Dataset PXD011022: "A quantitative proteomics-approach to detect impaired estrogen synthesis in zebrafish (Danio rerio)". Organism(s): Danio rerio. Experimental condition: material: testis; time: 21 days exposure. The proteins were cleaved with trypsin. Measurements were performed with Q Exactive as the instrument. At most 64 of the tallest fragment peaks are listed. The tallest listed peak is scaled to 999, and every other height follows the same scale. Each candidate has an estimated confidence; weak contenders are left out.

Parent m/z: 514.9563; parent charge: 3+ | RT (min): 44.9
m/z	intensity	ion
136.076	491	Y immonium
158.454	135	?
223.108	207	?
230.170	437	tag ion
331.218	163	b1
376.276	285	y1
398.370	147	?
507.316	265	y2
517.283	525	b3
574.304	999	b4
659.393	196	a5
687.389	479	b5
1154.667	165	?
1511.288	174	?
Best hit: [TMT6plex]-TADGIVSYMK[TMT6plex]
Estimated confidence: firm
Could also be: nothing close
Modifications: a TMT 6/10/11-plex tag on the N-terminus and a TMT 6/10/11-plex tag on K10
Elemental formula: C63[13C]8H117N13[15N]2O20S
Mass error: -3.8 ppm
Intensity explained: 82%
Bond coverage: 6 of 9
Protein: Protein disulfide-isomerase (pdia7, Q6NXB9)
Protein positions: 112-121
Organism: Danio rerio
Stretches of unproven order: A2-D3, V6-Y8